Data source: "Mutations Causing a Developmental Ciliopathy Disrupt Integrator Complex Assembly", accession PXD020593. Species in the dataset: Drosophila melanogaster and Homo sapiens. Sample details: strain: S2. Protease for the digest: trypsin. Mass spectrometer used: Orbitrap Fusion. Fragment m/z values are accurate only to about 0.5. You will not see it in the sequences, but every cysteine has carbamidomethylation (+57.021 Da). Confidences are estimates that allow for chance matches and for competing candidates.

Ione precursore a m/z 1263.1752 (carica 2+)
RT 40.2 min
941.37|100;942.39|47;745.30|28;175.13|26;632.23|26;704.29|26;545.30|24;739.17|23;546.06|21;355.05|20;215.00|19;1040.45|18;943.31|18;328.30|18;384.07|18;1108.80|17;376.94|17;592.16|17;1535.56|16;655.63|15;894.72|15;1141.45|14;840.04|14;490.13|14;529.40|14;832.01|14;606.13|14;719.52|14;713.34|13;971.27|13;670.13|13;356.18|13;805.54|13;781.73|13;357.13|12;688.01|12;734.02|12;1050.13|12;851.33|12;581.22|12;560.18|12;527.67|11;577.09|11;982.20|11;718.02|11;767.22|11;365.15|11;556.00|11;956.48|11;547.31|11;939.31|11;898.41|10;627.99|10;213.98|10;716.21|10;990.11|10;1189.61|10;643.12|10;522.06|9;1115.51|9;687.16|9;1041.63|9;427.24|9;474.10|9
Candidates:
#1 DVDFNLQGTPAILTVPVLSPCLR (prob. 99%)
Chemical formula: C113H185N29O34S | Mass error: -0.0 ppm | Share of listed intensity explained: 37% | Bonds covered: 10 of 22 | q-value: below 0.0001 | Source protein: Mediator of RNA polymerase II transcription subunit 14 (MED14, Q9W0P8) | Protein positions: 408-430 | Species: Drosophila melanogaster | Observed mass: 2524.336 Da | Residues whose order the peaks leave open: D1-V2, D3-L6, Q7-T9, P10-I12, L13-T14, P16-V17, P20-L22
Peak identities:
ion	m/z
y1	175.13
y4	545.30
y5	632.23
y6	745.30
y8	941.37
y9	1040.45
y11²⁺	627.99
y14	1535.56
b2	215.00
b6	704.29
b9	990.11
b6-NH3	687.16
y10 or b11-NH3	1141.45
y8 iso1	942.39
y9 iso1	1041.63